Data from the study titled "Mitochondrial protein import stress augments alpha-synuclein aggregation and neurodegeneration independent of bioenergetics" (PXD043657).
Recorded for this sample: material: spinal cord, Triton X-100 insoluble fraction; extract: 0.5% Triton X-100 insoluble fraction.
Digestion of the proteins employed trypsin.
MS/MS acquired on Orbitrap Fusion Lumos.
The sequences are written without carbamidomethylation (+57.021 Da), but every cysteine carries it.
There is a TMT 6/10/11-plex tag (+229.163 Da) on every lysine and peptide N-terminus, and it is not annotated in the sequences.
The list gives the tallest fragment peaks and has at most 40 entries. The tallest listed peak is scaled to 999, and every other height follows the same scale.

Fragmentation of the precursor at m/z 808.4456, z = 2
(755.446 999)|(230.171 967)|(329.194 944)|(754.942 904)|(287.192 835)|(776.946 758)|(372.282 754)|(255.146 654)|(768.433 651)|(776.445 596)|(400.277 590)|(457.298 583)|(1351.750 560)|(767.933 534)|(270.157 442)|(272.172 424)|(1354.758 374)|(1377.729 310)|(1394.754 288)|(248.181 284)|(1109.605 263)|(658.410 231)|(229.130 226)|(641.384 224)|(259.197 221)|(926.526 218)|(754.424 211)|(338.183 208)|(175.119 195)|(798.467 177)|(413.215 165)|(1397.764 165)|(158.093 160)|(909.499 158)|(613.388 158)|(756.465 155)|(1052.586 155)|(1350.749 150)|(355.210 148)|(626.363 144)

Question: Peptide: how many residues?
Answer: Residue count: 13.

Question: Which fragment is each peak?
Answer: 175.119 y1 +R; 272.172 y2 +P; 287.192 b1 +G; 400.277 b2 +L; 457.298 b3 +G; 641.384 b5 +PS; 798.467 b6 +R(cit); 926.526 b7 +Q; 158.093 y1-NH3; 255.146 y2-NH3; 355.210 y3-CH4SO; 626.363 y6-CH4SO; 754.424 y7-CH4SO; 909.499 b7-NH3; 259.197 a1; 372.282 a2; 613.388 a5; 776.445 parent-CH4SO^2; 230.171 tag ion; 776.946 parent-CH4SO^2 iso1

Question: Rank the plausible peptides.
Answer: GLGPSR(cit)QLGTM(ox)PR (85%) / something unlisted (15%)

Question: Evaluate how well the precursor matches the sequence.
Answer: Calculated m/z 808.4430 implies an error of +3.2 ppm.